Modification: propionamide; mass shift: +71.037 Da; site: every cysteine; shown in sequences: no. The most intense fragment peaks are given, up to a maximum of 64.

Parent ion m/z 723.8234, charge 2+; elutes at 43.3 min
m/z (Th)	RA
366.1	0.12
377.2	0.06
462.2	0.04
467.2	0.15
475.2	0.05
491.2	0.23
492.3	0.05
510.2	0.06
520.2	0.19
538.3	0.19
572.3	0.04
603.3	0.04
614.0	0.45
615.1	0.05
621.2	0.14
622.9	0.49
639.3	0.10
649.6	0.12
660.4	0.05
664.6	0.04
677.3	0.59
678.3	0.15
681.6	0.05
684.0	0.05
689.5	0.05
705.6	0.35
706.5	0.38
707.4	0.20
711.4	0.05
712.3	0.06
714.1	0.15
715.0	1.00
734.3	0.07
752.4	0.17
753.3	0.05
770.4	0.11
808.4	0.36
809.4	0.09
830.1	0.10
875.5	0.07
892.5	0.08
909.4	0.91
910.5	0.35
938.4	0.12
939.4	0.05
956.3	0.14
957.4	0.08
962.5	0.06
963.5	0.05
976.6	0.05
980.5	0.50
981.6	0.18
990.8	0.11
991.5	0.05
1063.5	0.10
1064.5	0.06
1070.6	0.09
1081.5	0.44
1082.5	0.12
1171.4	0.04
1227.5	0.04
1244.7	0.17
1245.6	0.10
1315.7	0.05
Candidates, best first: {"MAYTATMWNTEK": 0.99}
Elemental formula: C63H95N15O20S2
Mass error: +0.2 ppm
Explained intensity: 77%
Backbone bonds with an ion: 10 of 11
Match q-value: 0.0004
Residues whose order the peaks leave open: E11-K12
Annotated peaks: 377.2 -> y3, 491.2 -> y4, 677.3 -> y5, 808.4 -> y6, 909.4 -> y7, 980.5 -> y8, 1081.5 -> y9, 1244.7 -> y10, 622.9 -> y10²⁺, 1315.7 -> y11, 366.1 -> b3, 467.2 -> b4, 538.3 -> b5, 639.3 -> b6, 770.4 -> b7, 956.3 -> b8, 1070.6 -> b9, 1171.4 -> b10, 892.5 -> y7-NH3, 962.5 -> y8-H2O, 1063.5 -> y9-H2O, 1227.5 -> y10-NH3, 614.0 -> y10-H2O²⁺, 520.2 -> b5-H2O, 621.2 -> b6-H2O, 752.4 -> b7-H2O, 938.4 -> b8-H2O, 510.2 -> a5, 715.0 -> prec-H2O²⁺, 492.3 -> y4+i, 678.3 -> y5+i, 809.4 -> y6+i, 910.5 -> y7+i, 957.4 -> b8+i, 981.6 -> y8+i, 1082.5 -> y9+i, 1245.6 -> y10+i

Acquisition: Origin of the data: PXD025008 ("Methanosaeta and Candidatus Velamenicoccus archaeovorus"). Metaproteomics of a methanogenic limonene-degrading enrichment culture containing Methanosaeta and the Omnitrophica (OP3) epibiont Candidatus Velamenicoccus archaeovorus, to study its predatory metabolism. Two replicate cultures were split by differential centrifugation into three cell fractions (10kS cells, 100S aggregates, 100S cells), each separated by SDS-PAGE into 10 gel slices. Recorded for this sample: run type: fraction series; organism: Methanosaeta and Candidatus Velamenicoccus archaeovorus (enrichment culture); material: cells; medium: methanogenic medium with limonene as carbon source; fraction: gel slice 01. Protein cleavage by trypsin. MS/MS on LTQ Orbitrap Velos, fragmentation by CID. The fragment scans are low resolution (about ±0.5 m/z).